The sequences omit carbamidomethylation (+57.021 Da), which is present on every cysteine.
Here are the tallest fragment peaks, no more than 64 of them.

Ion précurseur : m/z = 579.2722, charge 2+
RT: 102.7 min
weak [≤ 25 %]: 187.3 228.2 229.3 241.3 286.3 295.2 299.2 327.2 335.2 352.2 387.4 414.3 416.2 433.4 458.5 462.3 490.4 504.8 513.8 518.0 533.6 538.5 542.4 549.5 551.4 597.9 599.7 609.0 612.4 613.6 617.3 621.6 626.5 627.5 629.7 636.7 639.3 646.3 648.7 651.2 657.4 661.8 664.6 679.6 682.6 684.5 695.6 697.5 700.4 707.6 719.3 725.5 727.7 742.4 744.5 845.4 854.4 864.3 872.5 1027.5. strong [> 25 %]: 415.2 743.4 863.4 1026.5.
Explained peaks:
295.2 y2 +YI
458.5 y3 +Y
646.3 y5 +ST
743.4 y6 +P
872.5 y7 +E
187.3 b2 +DA
286.3 b3 +V
415.2 b4 +E
700.4 b7 +PST
863.4 b8 +Y
1026.5 b9 +Y
725.5 y6-H2O
854.4 y7-H2O
845.4 b8-H2O
416.2 b4 iso1
744.5 y6 iso1
864.3 b8 iso1
1027.5 b9 iso1
Putative peptide: DAVEPSTYYI
Confidence: 99%
PTMs: none | Formula: C53H76N10O19 | Theoretical neutral mass: 1156.5288 Da | Precursor error: +0.9 ppm | Intensity explained: 58% | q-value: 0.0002 | Protein match: Uba3-binding protein but2 (but2, P87167) | Location: 86-95 | Organism: Schizosaccharomyces pombe | Precursor neutral mass: 1156.530 Da | Order not shown by the fragments: D1-A2, S6-T7

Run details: The biological source of the sample is Schizosaccharomyces pombe OY26. Sample details: strain: oy26; material: whole cell lysate; extract: in-gel digest with AspN. Digestion of the proteins employed Asp-N. Instrument: LTQ Orbitrap Elite, CID. Low-resolution MS/MS; allow 0.5 m/z on fragment masses.